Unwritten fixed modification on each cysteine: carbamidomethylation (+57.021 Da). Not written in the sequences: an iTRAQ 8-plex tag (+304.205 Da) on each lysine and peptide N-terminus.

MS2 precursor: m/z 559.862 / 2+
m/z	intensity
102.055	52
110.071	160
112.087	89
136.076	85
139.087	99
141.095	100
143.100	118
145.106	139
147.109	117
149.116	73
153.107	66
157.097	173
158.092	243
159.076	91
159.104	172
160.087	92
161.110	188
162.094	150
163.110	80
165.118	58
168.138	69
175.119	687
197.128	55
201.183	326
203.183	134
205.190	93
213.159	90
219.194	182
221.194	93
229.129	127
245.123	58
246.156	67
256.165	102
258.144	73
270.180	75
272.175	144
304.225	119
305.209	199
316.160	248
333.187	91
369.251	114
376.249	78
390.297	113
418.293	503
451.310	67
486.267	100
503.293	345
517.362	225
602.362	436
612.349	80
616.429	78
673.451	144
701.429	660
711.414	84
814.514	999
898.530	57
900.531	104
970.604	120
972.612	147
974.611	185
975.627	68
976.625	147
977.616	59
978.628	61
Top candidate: IVVGLSAR
How sure: 0.99
Close rivals: none in contention
Mods: only the fixed ones
Calculated monoisotopic mass: 1117.7126 Da
Matched intensity: 46%
Source protein: Elongator complex protein 1 (PTTT1_LOCUS26963, A0A8J9S6Q5)
Location: 587-594
Species: Phaeodactylum tricornutum
Order not fixed by the main ion series: none
Assigned peaks:
* 175.119 = y1
* 246.156 = y2
* 333.187 = y3
* 503.293 = y5
* 602.362 = y6
* 701.429 = y7
* 418.293 = b1
* 517.362 = b2
* 616.429 = b3
* 673.451 = b4
* 158.092 = y1-NH3
* 229.129 = y2-NH3
* 316.160 = y3-NH3
* 486.267 = y5-NH3
* 390.297 = a1
* 256.165 = VVG internal
* 258.144 = GLS internal
* 270.180 = VGL internal
* 369.251 = VVGL internal
* 112.087 = Imm-R-NH3
* 305.209 = cleaved tag

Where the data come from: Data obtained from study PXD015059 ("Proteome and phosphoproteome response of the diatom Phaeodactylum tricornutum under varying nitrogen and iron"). The sample was taken from Phaeodactylum tricornutum. Experimental condition: material: cells. The protease here was trypsin. The spectra were recorded on LTQ Orbitrap Velos.